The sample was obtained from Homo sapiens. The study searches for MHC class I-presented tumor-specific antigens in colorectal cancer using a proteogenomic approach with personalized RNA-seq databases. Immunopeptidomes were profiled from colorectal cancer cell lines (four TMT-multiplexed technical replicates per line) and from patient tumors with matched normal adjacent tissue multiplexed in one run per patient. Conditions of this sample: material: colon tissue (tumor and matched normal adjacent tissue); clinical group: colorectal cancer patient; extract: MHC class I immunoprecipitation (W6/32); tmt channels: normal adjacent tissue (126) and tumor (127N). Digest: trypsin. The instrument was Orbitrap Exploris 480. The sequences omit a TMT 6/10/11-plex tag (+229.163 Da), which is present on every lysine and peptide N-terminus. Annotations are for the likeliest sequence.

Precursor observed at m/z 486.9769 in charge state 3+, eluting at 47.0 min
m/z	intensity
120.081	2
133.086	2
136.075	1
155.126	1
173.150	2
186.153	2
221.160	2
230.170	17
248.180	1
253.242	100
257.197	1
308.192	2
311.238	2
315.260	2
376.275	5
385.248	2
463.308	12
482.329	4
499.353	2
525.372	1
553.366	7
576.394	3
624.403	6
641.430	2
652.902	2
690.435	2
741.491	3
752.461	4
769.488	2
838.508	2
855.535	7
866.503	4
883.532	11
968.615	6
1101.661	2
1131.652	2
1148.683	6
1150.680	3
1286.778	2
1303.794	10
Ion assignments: intact tag 230.170 | y2 463.308 | b6 883.532 | a6 855.535 | b3-17 553.366 | b4-17 624.403 | y1 376.275 | b2-17 482.329 | b5-17 752.461 | b6-17 866.503 | a5 741.491 | y3 576.394 | b2 499.353 | b5 769.488 | b5^2+ 385.248 | y4 690.435 | a1 315.260 | b4 641.430
Suggested sequence: IRAAQNISK (99%)
Mods: only the fixed ones; Formula: C58[13C]8H117N17[15N]2O17; Calculated monoisotopic mass: 1457.9084 Da; Intensity explained: 37%; Bonds covered: 6 of 8; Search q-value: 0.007; From protein: Prohibitin-2 (PHB2, Q99623); Position in protein: 254-262; Species: Homo sapiens; Measured neutral mass: 1457.909 Da